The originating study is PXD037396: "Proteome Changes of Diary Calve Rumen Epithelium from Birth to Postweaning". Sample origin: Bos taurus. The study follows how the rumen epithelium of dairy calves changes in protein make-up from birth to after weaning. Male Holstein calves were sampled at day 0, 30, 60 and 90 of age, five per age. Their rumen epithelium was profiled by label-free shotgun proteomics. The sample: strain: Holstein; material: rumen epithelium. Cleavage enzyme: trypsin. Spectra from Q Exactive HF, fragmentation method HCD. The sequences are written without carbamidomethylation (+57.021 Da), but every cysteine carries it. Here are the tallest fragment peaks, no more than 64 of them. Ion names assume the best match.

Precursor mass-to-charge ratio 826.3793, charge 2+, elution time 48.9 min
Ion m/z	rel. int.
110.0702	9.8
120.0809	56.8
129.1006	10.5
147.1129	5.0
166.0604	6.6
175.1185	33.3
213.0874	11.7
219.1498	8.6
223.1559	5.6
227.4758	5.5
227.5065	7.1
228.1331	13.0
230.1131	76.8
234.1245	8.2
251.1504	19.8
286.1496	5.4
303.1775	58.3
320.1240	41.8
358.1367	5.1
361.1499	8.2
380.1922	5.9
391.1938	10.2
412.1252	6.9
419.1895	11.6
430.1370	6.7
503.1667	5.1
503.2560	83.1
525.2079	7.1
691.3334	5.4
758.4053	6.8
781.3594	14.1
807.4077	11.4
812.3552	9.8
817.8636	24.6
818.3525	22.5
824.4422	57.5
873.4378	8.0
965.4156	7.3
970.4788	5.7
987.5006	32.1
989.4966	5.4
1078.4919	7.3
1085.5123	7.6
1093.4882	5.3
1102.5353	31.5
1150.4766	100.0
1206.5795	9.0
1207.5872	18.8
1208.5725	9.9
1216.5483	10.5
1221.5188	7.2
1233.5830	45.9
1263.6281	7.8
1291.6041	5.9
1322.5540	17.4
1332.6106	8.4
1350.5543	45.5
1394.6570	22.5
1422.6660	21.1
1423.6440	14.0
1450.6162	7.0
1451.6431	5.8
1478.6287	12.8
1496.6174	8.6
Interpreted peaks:
y2	230.1131
y3	361.1499
y7	824.4422
y8	987.5006
y9	1102.5353
y10	1233.5830
b3	320.1240
b4	419.1895
b11	1291.6041
b12	1422.6660
y2-NH3	213.0874
y7-NH3	807.4077
y8-NH3	970.4788
y9-NH3	1085.5123
y10-NH3	1216.5483
a4	391.1938
a12	1394.6570
prec-NH3(2+)	817.8636
imm. F	120.0809
Possible peptides:
1. GDFVMDYPRPIMPN	firm, 99%
Elemental formula: C74H110N18O21S2
Calculated mass: 1650.7534 Da
Precursor error: -5.7 ppm
Cleavages seen: 7 of 13
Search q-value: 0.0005
Protein match: glucuronosyltransferase (UGT1A6, A0AAA9T4Q6)
Observed mass: 1650.744 Da
Cleavage: one end was not made by the enzyme
Stretches of unproven order: G1-F3, P8-I11, P13-N14